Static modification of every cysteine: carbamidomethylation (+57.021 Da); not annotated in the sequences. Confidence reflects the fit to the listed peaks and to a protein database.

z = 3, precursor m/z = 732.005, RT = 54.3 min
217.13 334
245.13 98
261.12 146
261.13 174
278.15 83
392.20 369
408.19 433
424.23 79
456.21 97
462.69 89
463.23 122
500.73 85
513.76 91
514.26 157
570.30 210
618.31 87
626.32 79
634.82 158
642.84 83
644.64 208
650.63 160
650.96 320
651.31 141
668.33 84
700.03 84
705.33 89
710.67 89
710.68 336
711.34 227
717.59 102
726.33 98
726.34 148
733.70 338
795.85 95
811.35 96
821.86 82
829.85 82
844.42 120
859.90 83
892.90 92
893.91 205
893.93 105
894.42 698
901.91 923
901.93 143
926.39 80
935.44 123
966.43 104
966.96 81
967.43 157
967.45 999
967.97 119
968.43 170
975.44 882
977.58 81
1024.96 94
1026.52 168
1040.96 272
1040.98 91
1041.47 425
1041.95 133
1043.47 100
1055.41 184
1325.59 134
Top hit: LM[Oxidation]FPVEHGVIEDWM[Oxidation]AMEK, more likely than not / LM[Oxidation]FPVEHGVIEDWMAM[Oxidation]EK, less likely
The fragments leave the site open.
Source protein: Actin, cytoplasmic 2 (NEF87_003313, A0ABY6HUK8)
Location: 70-87
Fragment matches for the leading candidate: y_6 (811.35), y_7 (926.39), y_8 (1055.41), y_13 2+ (795.85), y_15 2+ (893.91), y_16 2+ (967.45), y_17 2+ (1040.96), b_2 (261.13), b_3 (408.19), b_9 (1026.52), b_9 2+ (513.76), b_10 2+ (570.30), b_11 2+ (634.82), b_15 2+ (894.42), prec-CH4SO 3+ (710.68), prec-NH3 3+ (726.33), internal-PVEH (463.23), y_17 2+ isotope (1041.47)

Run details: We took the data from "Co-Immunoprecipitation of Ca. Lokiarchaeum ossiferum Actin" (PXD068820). The analysed material came from Candidatus Lokiarchaeum ossiferum. Sample details: material: formaldehyde-crosslinked cell lysate; treatment: anti-Lokiactin antibody pull-down; extract: immunoprecipitation, on-bead digest. Proteins were proteolysed with trypsin. The measurements were made on timsTOF HT.